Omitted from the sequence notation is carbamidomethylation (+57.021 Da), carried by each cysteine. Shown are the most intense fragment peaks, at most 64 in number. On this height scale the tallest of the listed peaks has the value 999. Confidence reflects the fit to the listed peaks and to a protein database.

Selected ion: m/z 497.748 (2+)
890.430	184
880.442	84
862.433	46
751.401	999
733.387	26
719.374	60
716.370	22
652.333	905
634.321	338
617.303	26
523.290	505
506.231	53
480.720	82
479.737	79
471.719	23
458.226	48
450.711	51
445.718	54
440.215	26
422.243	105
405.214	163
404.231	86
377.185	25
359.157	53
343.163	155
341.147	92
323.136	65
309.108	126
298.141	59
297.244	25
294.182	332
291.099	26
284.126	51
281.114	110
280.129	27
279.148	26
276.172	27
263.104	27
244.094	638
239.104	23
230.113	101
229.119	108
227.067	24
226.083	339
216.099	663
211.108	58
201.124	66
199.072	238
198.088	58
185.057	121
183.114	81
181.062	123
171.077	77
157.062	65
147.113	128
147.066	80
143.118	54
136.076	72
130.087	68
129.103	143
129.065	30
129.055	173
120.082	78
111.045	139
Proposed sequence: NEVETQFK
How sure: 99%
PTMs: none | Molecular formula: C43H67N11O16 | Calculated mass: 993.4767 Da | Share of listed intensity explained: 72% | Bond coverage: 7 of 7 | Organism: Homo sapiens | Order not shown by the fragments: none
Annotation: y6 751.401, y5 652.333, a2 216.099, b2 244.094, y4 523.290, b2-H2O 226.083, y5-H2O 634.321, y2 294.182, y3-NH3 405.214, b3 343.163, y1-H2O 129.103, y1 147.113, int. EV 229.119, y3 422.243, int. TQ 230.113, int. ETQ-H2O 341.147, y3-H2O 404.231, y7 880.442, immonium F 120.082, y1-NH3 130.087, int. EV-CO 201.124, int. EV-H2O 211.108, int. ETQ 359.157, int. VETQ 458.226, y7-H2O 862.433, y2-H2O 276.172, y6-H2O 733.387, int. TQF 377.185, b2-NH3 227.067

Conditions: The sample was taken from Homo sapiens. Fragmentation | HCD.